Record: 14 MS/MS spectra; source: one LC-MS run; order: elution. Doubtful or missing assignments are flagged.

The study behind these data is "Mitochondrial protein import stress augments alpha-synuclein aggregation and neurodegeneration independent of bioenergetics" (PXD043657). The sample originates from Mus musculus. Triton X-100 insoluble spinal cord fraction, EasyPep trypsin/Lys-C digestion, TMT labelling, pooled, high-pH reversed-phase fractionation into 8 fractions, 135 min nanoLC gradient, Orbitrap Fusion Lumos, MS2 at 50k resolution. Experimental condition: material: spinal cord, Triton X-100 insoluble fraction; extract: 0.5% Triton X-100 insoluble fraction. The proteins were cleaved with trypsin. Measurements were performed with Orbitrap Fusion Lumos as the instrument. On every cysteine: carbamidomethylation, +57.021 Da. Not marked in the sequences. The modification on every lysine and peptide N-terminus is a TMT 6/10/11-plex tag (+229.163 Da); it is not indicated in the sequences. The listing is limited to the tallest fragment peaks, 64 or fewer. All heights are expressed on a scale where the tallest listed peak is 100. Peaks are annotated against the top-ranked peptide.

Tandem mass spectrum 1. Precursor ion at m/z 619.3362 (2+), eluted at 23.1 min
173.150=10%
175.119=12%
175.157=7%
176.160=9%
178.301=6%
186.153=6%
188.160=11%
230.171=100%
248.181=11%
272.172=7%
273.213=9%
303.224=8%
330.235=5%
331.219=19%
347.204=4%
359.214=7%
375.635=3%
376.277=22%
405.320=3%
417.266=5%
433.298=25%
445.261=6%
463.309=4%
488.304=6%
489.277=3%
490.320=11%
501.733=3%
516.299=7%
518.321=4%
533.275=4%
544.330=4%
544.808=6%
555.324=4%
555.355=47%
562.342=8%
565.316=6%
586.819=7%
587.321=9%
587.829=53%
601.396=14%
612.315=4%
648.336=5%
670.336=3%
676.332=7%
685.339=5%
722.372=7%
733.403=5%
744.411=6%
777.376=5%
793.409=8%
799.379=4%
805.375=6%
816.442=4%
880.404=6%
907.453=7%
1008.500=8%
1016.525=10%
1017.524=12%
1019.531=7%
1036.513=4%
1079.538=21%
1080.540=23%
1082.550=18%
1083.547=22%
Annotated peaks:
376.277 → y1 +K
433.298 → y2 +G
562.342 → y3 +E
722.372 → y4 +C
793.409 → y5 +A
907.453 → y6 +N
331.219 → b1 +T
445.261 → b2 +N
516.299 → b3 +A
676.332 → b4 +C
805.375 → b5 +E
544.330 → y3-H2O
303.224 → a1
417.266 → a2
488.304 → a3
648.336 → a4
777.376 → a5
230.171 → intact tag
Proposed peptide: TNACEGK, 0.99
Elemental formula: C45[13C]8H90N12[15N]2O17S
Monoisotopic mass: 1236.6538 Da
Share of listed intensity explained: 36%

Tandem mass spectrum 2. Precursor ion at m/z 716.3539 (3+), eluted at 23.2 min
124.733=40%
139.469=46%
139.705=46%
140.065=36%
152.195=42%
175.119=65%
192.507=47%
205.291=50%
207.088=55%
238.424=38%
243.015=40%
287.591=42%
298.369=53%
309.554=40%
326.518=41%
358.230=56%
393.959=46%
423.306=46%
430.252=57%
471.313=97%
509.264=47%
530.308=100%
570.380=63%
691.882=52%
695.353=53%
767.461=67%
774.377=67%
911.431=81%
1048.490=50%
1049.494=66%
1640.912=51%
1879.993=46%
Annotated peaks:
175.119 → y1 +R
530.308 → y4 +QQV
774.377 → y6 +ED
911.431 → y7 +H
1048.490 → y8 +H
358.230 → b1 +Q
471.313 → b2 +L
570.380 → b3 +V
1049.494 → y8 13C
Proposed peptide: QLVMNHM[+15.9949]HHEDQQVR, 0.55; QLVM[+15.9949]NHMHHEDQQVR, 0.45

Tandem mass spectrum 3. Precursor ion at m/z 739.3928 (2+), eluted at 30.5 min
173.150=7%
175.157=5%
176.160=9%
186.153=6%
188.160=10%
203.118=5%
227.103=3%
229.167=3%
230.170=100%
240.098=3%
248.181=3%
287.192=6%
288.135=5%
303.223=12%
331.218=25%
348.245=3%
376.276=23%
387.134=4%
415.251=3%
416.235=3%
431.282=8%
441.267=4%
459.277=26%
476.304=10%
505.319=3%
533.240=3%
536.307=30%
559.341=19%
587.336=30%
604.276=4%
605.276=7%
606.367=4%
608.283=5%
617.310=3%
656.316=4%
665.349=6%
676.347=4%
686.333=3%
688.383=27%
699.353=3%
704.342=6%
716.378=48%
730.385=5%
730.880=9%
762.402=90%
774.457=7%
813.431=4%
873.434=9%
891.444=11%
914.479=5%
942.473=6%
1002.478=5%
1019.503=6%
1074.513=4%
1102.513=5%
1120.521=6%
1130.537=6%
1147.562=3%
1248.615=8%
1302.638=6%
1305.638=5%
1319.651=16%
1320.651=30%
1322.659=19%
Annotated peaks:
376.276 → y1 +K
536.307 → y2 +C
665.349 → y3 +E
762.402 → y4 +P
891.444 → y5 +E
1019.503 → y6 +Q
1147.562 → y7 +Q
331.218 → b1 +T
459.277 → b2 +Q
587.336 → b3 +Q
716.378 → b4 +E
813.431 → b5 +P
942.473 → b6 +E
1102.513 → b7 +C
873.434 → y5-H2O
1002.478 → y6-NH3
1130.537 → y7-NH3
441.267 → b2-H2O
699.353 → b4-NH3
303.223 → a1
431.282 → a2
559.341 → a3
688.383 → a4
914.479 → a6
1074.513 → a7
730.385 → prec-H2O^2+
730.880 → prec-NH3^2+
227.103 → internal-EP
387.134 → internal-PEC
230.170 → intact tag
Proposed peptide: TQQEPECK, 0.99
Elemental formula: C56[13C]8H106N14[15N]2O21S
Monoisotopic mass: 1476.7648 Da
Share of listed intensity explained: 71%

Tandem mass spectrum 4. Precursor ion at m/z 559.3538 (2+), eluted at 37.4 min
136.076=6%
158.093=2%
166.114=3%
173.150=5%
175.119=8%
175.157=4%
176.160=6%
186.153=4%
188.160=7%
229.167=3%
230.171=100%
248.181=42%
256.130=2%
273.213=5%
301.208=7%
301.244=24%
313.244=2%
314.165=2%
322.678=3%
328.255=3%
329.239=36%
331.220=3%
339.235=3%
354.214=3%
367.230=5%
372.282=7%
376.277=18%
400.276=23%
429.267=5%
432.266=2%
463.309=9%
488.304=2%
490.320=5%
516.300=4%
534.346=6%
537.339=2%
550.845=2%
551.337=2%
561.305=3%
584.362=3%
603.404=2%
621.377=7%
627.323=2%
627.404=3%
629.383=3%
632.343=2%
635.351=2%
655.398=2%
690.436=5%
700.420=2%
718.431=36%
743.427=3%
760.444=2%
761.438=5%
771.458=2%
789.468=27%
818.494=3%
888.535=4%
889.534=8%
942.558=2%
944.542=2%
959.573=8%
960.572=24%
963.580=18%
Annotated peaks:
376.277 → y1 +K
463.309 → y2 +S
534.346 → y3 +A
621.377 → y4 +S
718.431 → y5 +P
789.468 → y6 +A
329.239 → b1 +V
400.276 → b2 +A
584.362 → b4 +PS
655.398 → b5 +A
700.420 → y5-H2O
771.458 → y6-H2O
301.244 → a1
372.282 → a2
627.404 → a5
550.845 → prec-NH3^2+
256.130 → internal-APS
230.171 → intact tag
Proposed peptide: VAPSASK, 0.99
Elemental formula: C44[13C]8H90N10[15N]2O14
Monoisotopic mass: 1116.6909 Da
Share of listed intensity explained: 56%

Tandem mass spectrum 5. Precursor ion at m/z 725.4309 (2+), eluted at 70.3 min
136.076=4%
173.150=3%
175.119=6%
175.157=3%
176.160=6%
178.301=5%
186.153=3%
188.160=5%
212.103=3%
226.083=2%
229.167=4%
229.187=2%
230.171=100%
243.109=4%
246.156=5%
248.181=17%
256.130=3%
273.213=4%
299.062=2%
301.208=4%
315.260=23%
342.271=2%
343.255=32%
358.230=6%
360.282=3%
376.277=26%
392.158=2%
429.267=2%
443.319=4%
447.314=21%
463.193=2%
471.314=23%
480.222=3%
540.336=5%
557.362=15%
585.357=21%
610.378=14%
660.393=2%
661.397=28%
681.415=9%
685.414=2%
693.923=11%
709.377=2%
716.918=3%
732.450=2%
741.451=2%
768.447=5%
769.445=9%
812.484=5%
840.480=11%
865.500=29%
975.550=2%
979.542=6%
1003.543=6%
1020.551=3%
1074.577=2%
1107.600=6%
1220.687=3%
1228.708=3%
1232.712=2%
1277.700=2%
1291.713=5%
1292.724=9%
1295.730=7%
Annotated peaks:
376.277 → y1 +K
447.314 → y2 +A
610.378 → y3 +Y
681.415 → y4 +A
768.447 → y5 +S
865.500 → y6 +P
979.542 → y7 +N
1107.600 → y8 +Q
343.255 → b1 +I
471.314 → b2 +Q
585.357 → b3 +N
769.445 → b5 +PS
840.480 → b6 +A
1003.543 → b7 +Y
1074.577 → b8 +A
315.260 → a1
443.319 → a2
557.362 → a3
741.451 → a5
812.484 → a6
975.550 → a7
716.918 → prec-NH3^2+
212.103 → internal-NP
243.109 → internal-QN
256.130 → internal-PSA
136.076 → imm(Y)
230.171 → intact tag
Proposed peptide: IQNPSAYAK, 0.99
Elemental formula: C60[13C]8H110N14[15N]2O18
Monoisotopic mass: 1448.8393 Da
Share of listed intensity explained: 69%

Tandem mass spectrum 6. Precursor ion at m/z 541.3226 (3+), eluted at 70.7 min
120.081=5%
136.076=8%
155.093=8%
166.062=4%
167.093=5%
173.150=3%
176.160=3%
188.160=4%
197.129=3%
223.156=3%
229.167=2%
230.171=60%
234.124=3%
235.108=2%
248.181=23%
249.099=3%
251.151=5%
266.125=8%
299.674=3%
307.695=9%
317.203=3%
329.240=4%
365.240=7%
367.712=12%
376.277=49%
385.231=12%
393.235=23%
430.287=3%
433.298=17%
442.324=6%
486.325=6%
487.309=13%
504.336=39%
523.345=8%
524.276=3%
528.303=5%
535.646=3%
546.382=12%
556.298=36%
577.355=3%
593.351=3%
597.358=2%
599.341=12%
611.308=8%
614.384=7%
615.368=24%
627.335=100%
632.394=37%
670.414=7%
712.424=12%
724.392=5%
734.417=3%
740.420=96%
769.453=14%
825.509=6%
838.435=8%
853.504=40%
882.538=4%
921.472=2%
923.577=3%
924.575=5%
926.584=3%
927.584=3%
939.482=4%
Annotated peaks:
376.277 → y1 +K
504.336 → y2 +Q
632.394 → y3 +Q
769.453 → y4 +H
385.231 → y4^2+
882.538 → y5 +L
615.368 → y8^2+ +YAL
393.235 → b1 +Y
556.298 → b2 +Y
627.335 → b3 +A
740.420 → b4 +L
853.504 → b5 +L
486.325 → y2-H2O
487.309 → y2-NH3
614.384 → y3-H2O
365.240 → a1
528.303 → a2
599.341 → a3
712.424 → a4
825.509 → a5
535.646 → prec-NH3^3+
223.156 → internal-LH-CO
235.108 → internal-YA
251.151 → internal-LH
266.125 → internal-HQ
136.076 → imm(Y)
230.171 → intact tag
Proposed peptide: YYALLHQQK, 0.99
Elemental formula: C71[13C]8H122N16[15N]2O18
Monoisotopic mass: 1620.9394 Da
Share of listed intensity explained: 75%

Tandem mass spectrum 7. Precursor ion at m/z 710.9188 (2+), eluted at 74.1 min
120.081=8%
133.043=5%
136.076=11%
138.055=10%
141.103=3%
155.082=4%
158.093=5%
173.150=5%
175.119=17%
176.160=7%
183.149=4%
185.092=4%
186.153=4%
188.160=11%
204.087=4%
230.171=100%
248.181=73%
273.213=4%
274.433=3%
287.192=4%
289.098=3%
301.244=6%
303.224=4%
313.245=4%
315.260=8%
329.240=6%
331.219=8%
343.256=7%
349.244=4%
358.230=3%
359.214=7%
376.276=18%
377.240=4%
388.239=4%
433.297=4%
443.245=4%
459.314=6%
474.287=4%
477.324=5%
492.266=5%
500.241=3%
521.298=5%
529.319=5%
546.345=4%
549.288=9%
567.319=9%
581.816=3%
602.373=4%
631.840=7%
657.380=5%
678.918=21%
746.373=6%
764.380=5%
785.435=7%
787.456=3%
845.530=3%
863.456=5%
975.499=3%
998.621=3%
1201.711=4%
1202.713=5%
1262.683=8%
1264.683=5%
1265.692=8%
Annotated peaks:
376.276 → y1 +K
359.214 → b1 +E
529.319 → b3 +GL
657.380 → b4 +Q
785.435 → b5 +Q
459.314 → y2-CH4SO
998.621 → y7-CH4SO
331.219 → a1
388.239 → a2
678.918 → prec-CH4SO^2+
230.171 → intact tag
Proposed peptide: EGLQQLM[+15.9949]K, 0.90
Elemental formula: C56[13C]8H111N13[15N]2O18S
Monoisotopic mass: 1419.8161 Da
Share of listed intensity explained: 34%

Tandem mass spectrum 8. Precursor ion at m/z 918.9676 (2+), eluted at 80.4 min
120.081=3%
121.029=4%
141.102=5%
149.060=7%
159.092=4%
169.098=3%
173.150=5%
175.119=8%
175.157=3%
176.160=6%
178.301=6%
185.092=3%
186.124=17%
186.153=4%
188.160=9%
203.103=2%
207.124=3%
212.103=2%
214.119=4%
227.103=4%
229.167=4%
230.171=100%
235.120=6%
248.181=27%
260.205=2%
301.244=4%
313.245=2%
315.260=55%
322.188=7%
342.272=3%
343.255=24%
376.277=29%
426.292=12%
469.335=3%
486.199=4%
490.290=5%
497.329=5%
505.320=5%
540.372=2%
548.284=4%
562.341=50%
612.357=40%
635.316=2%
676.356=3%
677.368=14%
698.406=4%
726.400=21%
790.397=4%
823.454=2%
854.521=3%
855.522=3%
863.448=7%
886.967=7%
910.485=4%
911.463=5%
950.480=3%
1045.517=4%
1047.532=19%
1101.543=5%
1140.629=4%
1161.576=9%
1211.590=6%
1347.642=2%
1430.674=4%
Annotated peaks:
376.277 → y1 +K
505.320 → y2 +E
562.341 → y3 +G
677.368 → y4 +D
863.448 → y5 +W
950.480 → y6 +S
1047.532 → y7 +P
1161.576 → y8 +N
1347.642 → y10 +AD
343.255 → b1 +I
490.290 → b2 +M[+15.9949]
676.356 → b4 +AD
790.397 → b5 +N
1430.674 → y11-CH4SO
426.292 → b2-CH4SO
497.329 → b3-CH4SO
612.357 → b4-CH4SO
726.400 → b5-CH4SO
823.454 → b6-CH4SO
910.485 → b7-CH4SO
1211.590 → b9-CH4SO
315.260 → a1
886.967 → prec-CH4SO^2+
486.199 → internal-PSWD
159.092 → imm(W)
230.171 → intact tag
Proposed peptide: IM[+15.9949]ADNPSWDGEK, 0.99
Elemental formula: C74[13C]8H127N17[15N]2O26S
Monoisotopic mass: 1835.9129 Da
Share of listed intensity explained: 70%

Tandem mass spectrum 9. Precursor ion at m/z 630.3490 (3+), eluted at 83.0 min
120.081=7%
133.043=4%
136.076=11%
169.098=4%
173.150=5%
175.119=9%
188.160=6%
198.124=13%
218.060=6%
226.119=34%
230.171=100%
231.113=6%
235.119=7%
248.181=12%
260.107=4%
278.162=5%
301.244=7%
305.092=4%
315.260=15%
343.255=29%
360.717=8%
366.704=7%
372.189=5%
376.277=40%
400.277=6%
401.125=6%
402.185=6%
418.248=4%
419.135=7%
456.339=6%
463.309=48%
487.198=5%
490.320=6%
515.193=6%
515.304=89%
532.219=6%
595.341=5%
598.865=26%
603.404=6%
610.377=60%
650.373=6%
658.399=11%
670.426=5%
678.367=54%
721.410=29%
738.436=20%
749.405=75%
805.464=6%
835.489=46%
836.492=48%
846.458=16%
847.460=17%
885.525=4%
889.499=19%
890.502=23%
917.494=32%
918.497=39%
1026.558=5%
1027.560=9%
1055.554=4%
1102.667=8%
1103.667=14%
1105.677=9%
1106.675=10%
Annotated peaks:
376.277 → y1 +K
463.309 → y2 +S
610.377 → y3 +F
738.436 → y4 +Q
835.489 → y5 +P
418.248 → y5^2+
343.255 → b1 +L
400.277 → b2 +G
515.304 → b3 +D
678.367 → b4 +Y
749.405 → b5 +A
846.458 → b6 +P
917.494 → b7 +A
721.410 → y4-NH3
360.717 → y4-H2O^2+
1026.558 → y7-NH3
315.260 → a1
650.373 → a4
889.499 → a7
169.098 → internal-AP
198.124 → internal-PQ-CO
226.119 → internal-PQ
235.119 → internal-HP
120.081 → imm(F)
136.076 → imm(Y)
230.171 → intact tag
836.492 → y5 13C
847.460 → b6 13C
Proposed peptide: LGDYAPAHPQFSK, 0.99
Elemental formula: C82[13C]8H135N19[15N]2O23
Monoisotopic mass: 1888.0249 Da
Share of listed intensity explained: 73%
Likely co-fragmented peptide: LISDINK (2+), giving b2 456.339, y2 490.320, y3 603.404, b4 658.399, y5 805.464, b6 885.525

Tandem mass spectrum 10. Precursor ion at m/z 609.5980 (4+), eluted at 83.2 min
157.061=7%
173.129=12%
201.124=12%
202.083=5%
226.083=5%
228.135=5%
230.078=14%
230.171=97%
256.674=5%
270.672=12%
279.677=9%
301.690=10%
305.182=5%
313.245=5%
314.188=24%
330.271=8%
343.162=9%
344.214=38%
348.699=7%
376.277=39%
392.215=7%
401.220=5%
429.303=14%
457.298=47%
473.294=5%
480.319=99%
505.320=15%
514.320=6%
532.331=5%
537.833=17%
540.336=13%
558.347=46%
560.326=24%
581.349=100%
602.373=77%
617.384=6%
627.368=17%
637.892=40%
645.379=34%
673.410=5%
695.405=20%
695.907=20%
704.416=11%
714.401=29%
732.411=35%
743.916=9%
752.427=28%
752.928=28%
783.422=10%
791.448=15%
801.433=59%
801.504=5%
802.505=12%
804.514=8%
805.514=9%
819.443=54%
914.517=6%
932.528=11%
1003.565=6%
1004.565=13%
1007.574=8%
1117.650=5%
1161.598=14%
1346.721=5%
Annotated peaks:
376.277 → y1 +K
505.320 → y2 +E
602.373 → y3 +P
301.690 → y3^2+
480.319 → y4^2+ +K
537.833 → y5^2+ +D
581.349 → y6^2+ +S
637.892 → y7^2+ +I
695.405 → y8^2+ +D
752.427 → y9^2+ +N
344.214 → b1 +N
457.298 → b2 +L
558.347 → b3 +T
645.379 → b4 +S
732.411 → b5 +S
819.443 → b6 +S
932.528 → b7 +L
1161.598 → b9 +ND
743.916 → y9-NH3^2+
540.336 → b3-H2O
627.368 → b4-H2O
714.401 → b5-H2O
801.433 → b6-H2O
914.517 → b7-H2O
429.303 → a2
617.384 → a4
704.416 → a5
791.448 → a6
173.129 → internal-SL-CO
201.124 → internal-SL
202.083 → internal-ND-CO
228.135 → internal-LN
230.078 → internal-ND
343.162 → internal-LND
473.294 → internal-DK
560.326 → internal-SDK
673.410 → internal-ISDK
230.171 → intact tag
695.907 → y8^2+ 13C
752.928 → y9^2+ 13C
Proposed peptide: NLTSSSLNDISDKPEK, 0.99
Elemental formula: C96[13C]12H182N23[15N]3O36
Monoisotopic mass: 2434.3524 Da
Share of listed intensity explained: 86%

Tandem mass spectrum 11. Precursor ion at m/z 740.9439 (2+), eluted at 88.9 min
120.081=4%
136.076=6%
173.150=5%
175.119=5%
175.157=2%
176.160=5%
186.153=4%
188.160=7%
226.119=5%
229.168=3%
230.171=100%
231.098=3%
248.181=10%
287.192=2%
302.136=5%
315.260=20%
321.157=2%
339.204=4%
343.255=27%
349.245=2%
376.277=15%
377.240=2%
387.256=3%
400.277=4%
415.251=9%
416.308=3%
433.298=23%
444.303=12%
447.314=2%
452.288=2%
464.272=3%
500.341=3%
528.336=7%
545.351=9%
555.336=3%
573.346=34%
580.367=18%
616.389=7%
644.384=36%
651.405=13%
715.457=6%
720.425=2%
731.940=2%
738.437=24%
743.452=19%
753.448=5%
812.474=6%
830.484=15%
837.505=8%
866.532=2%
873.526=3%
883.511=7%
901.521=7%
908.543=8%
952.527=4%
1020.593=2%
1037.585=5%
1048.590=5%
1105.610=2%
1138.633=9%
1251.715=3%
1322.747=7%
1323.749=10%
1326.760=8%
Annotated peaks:
376.277 → y1 +K
433.298 → y2 +G
580.367 → y3 +F
651.405 → y4 +A
738.437 → y5 +S
837.505 → y6 +V
908.543 → y7 +A
1037.585 → y8 +E
1138.633 → y9 +T
343.255 → b1 +L
444.303 → b2 +T
573.346 → b3 +E
644.384 → b4 +A
743.452 → b5 +V
830.484 → b6 +S
901.521 → b7 +A
1048.590 → b8 +F
1105.610 → b9 +G
720.425 → y5-H2O
555.336 → b3-H2O
812.474 → b6-H2O
883.511 → b7-H2O
315.260 → a1
416.308 → a2
545.351 → a3
616.389 → a4
715.457 → a5
873.526 → a7
1020.593 → a8
731.940 → prec-H2O^2+
231.098 → internal-TE
302.136 → internal-TEA
120.081 → imm(F)
230.171 → intact tag
Proposed peptide: LTEAVSAFGK, 0.99
Elemental formula: C62[13C]8H115N13[15N]2O19
Monoisotopic mass: 1479.8703 Da
Share of listed intensity explained: 77%
Likely co-fragmented peptide: GQIPQILYYR (2+), giving y1 175.119, b2 415.251, b3 528.336, b5 753.448, b6 866.532, y7 952.527

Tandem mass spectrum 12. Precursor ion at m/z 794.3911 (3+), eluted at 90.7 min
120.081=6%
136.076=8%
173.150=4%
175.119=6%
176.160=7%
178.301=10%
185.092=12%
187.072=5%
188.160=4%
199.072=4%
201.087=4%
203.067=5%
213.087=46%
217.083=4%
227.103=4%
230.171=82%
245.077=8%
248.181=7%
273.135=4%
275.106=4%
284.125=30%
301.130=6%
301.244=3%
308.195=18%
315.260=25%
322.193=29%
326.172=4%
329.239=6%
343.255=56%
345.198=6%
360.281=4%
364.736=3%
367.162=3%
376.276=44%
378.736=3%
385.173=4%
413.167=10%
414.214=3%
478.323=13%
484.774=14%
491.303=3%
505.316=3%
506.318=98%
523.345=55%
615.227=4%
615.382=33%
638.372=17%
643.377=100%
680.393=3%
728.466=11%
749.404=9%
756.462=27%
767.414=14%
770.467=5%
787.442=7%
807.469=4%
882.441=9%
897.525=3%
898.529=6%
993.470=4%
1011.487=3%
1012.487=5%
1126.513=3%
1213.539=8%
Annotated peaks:
376.276 → y1 +K
523.345 → y2 +F
638.372 → y3 +D
767.414 → y4 +E
882.441 → y5 +D
1011.487 → y6 +E
1126.513 → y7 +D
1213.539 → y8 +S
343.255 → b1 +I
506.318 → b2 +Y
643.377 → b3 +H
322.193 → b3^2+
756.462 → b4 +L
378.736 → b4^2+
484.774 → b6^2+ +PD
749.404 → y4-H2O
993.470 → y6-H2O
315.260 → a1
478.323 → a2
615.382 → a3
728.466 → a4
185.092 → internal-PD-CO
187.072 → internal-DA
199.072 → internal-ES-H2O
201.087 → internal-AE
203.067 → internal-SD
213.087 → internal-PD
217.083 → internal-ES
245.077 → internal-DE
273.135 → internal-YH-CO
284.125 → internal-PDA
301.130 → internal-YH
326.172 → internal-LPD
413.167 → internal-PDAE
414.214 → internal-YHL
615.227 → internal-PDAESD
120.081 → imm(F)
136.076 → imm(Y)
230.171 → intact tag
Proposed peptide: IYHLPDAESDEDEDFK, 0.99
Elemental formula: C100[13C]8H159N21[15N]2O37
Monoisotopic mass: 2380.1476 Da
Share of listed intensity explained: 86%

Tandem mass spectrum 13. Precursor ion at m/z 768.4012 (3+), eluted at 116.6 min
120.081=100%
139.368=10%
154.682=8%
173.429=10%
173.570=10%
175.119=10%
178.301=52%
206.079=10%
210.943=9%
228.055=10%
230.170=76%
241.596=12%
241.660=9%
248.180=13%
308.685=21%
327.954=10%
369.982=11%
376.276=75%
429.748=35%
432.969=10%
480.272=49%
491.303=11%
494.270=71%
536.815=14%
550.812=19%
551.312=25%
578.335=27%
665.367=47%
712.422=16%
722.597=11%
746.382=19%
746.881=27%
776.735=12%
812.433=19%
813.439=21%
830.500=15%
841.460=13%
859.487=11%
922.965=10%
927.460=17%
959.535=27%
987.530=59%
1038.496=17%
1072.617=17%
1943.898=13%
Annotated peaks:
376.276 → y1 +K
491.303 → y2 +D
578.335 → y3 +S
665.367 → y4 +S
812.433 → y5 +F
927.460 → y6 +D
308.685 → b3^2+ +RTE
429.748 → b5^2+ +IE
987.530 → b6 +E
494.270 → b6^2+
550.812 → b7^2+ +I
746.382 → b10^2+ +FED
1038.496 → y7-H2O
712.422 → b4-NH3
841.460 → b5-NH3
959.535 → a6
120.081 → imm(F)
230.170 → intact tag
551.312 → b7^2+ 13C
746.881 → b10^2+ 13C
Proposed peptide: RTEIEEIFEDFSSDK, 0.99
Elemental formula: C96[13C]8H161N21[15N]2O35
Monoisotopic mass: 2302.1735 Da
Share of listed intensity explained: 66%

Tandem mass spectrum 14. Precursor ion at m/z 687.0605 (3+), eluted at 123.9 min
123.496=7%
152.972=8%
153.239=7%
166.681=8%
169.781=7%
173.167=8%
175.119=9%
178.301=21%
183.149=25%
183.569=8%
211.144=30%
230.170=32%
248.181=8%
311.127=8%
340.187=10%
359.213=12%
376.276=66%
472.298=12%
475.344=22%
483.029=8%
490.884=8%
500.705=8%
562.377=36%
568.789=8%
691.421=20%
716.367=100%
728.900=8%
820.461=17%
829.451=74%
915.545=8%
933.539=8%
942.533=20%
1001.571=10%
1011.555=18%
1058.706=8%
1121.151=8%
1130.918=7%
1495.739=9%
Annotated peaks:
376.276 → y1 +K
475.344 → y2 +V
562.377 → y3 +S
691.421 → y4 +E
820.461 → y5 +E
933.539 → y6 +L
359.213 → b1 +E
472.298 → b2 +L
716.367 → b4 +ED
829.451 → b5 +L
942.533 → b6 +L
1011.555 → b7-H2O
183.149 → internal-PL-CO
211.144 → internal-PL
340.187 → internal-PLE
230.170 → intact tag
Proposed peptide: ELEDLLSPLEESVK, 0.99
Elemental formula: C86[13C]8H157N17[15N]2O31
Monoisotopic mass: 2058.1502 Da
Share of listed intensity explained: 73%